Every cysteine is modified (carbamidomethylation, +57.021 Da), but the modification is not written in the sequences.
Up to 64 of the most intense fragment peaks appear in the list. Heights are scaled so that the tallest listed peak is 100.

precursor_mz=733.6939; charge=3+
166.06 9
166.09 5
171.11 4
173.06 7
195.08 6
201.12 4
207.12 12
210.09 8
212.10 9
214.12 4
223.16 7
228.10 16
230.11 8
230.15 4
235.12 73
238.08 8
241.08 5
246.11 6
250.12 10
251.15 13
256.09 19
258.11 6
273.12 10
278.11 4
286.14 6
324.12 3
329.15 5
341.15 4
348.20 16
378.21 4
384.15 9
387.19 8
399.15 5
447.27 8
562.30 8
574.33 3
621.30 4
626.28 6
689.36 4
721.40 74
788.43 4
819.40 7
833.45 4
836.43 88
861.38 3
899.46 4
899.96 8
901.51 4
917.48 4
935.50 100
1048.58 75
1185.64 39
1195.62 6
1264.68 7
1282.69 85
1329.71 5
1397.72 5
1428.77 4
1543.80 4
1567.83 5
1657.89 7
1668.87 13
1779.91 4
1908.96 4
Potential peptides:
1) DGTQETGLDPHLVN[+0.9840]GTRIAGF | confident
Modified residues: deamidation on N14
Calculated monoisotopic mass: 2198.0604 Da
Mass error: -0.2 ppm
Backbone bonds with an ion: 12 of 20
From protein: Putative thiosulfate sulfurtransferase mpst-1 (mpst-1, O17730)
Observed mass: 2198.060 Da
Identified fragments: [(166.09, "y1"), (171.11, "int GL"), (173.06, "b2"), (207.12, "int PH-CO"), (212.10, "int TQ-H2O"), (223.16, "int HL-CO"), (230.11, "int TQ"), (235.12, "int PH"), (246.11, "a3"), (251.15, "int HL"), (256.09, "b3-H2O"), (258.11, "int QE"), (286.14, "int GLD"), (348.20, "int PHL"), (384.15, "b4-H2O"), (387.19, "int TGLD"), (447.27, "int PHLV"), (562.30, "int PHLVN[+0.9840]"), (721.40, "y7"), (819.40, "y8-NH3"), (836.43, "y8"), (899.46, "y17^2"), (899.96, "y17^2+i"), (917.48, "y9-H2O"), (935.50, "y9"), (1048.58, "y10"), (1185.64, "y11"), (1264.68, "y12-H2O"), (1282.69, "y12"), (1397.72, "y13"), (1567.83, "y15"), (1668.87, "y16"), (1779.91, "y17-H2O"), (1908.96, "y18-NH3")]

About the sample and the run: Source organism: Caenorhabditis elegans. Sample conditions: strain: syp-4::ha(ie29); gfp::cosa-1(meIs8); genotype: HA-tagged SYP-4, GFP-tagged COSA-1; material: meiotic nuclei from germline; time: young adult (48 hours after L1); medium: peptone-enriched nematode growth medium with E. coli OP50; treatment: bait: anti-HA antibody (SYP-4::HA); extract: anti-HA immunoprecipitation, in-gel digestion. Cleaved with chymotrypsin.